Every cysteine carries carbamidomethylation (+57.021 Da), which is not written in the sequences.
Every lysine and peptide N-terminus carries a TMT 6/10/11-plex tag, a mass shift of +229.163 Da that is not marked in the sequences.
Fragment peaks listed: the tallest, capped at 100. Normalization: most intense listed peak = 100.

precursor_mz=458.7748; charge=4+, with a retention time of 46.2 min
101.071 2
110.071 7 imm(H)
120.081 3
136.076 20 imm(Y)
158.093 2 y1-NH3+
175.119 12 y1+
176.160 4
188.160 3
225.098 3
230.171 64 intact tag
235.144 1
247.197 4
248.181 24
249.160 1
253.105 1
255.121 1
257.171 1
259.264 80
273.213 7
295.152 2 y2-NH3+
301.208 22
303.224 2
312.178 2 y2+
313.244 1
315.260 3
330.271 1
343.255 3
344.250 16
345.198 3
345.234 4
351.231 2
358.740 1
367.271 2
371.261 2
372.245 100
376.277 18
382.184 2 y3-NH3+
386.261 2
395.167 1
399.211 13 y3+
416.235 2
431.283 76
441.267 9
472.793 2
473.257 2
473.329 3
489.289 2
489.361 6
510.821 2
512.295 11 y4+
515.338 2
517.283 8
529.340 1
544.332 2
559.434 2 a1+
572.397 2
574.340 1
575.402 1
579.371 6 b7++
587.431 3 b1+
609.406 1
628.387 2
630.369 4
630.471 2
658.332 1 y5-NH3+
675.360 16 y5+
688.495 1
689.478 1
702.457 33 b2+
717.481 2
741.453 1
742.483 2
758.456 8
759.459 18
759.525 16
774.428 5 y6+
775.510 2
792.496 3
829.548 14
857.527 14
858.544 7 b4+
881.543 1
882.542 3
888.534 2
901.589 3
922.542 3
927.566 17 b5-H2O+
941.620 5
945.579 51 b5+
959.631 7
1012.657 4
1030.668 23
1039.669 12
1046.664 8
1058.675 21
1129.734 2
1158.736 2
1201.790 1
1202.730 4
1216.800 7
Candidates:
#1 KN(deam)GVSIVYISHR 0.99
Modifications: deamidation on N2; Elemental formula: C77[13C]8H140N20[15N]2O22; Bond coverage: 10 of 11; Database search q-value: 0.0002; From protein: Ribose import ATP-binding protein RbsA (rbsA, P36947); Location: 187-198; Taxon: Bacillus subtilis

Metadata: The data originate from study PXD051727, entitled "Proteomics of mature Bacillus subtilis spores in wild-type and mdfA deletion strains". The sample under study is from Bacillus subtilis PY79. Conditions of this sample: strain: PY79; material: mature spores; extract: high pH reversed-phase peptide fraction; fraction: 6. Cleavage enzyme: trypsin. Spectrometer: Orbitrap Fusion.